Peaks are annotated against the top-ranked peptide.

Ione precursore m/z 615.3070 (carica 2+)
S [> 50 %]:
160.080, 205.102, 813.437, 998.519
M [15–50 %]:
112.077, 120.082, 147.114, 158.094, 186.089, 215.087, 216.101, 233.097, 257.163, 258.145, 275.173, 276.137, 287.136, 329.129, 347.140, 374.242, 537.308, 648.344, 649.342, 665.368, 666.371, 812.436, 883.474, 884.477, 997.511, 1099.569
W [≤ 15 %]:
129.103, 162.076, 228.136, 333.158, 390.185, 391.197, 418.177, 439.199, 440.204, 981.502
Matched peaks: y1 +K (147.114); y2 +Q (275.173); y3 +V (374.242); y4 +Y (537.308); y5 +Q (665.368); y6 +F (812.436); y7 +A (883.474); y8 +N (997.511); b2 +MT (233.097); b3 +N (347.140); b4 +A (418.177); y1-H2O (129.103); y2-H2O (257.163); y2-NH3 (258.145); y5-NH3 (648.344); b2-H2O (215.087); b3-H2O (329.129); a2 (205.102); a4 (390.185); NA-CO internal (158.094); NA internal (186.089); TN internal (216.101); VQ internal (228.136); FQ internal (276.137); TNA internal (287.136); NAF internal (333.158); FQY internal (439.199); Imm-F (120.082)
First choice: MTNAFQYVQK
How sure: very high, 99%
Could also be: none close
Chemical formula: C55H84N14O16S | Error: +6.8 ppm | Protein match: Cathepsin K (CTSK, P43235) | Organism: Homo sapiens | Observed mass: 1228.599 Da

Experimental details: Sample species: Homo sapiens. The spectra were recorded with HCD fragmentation.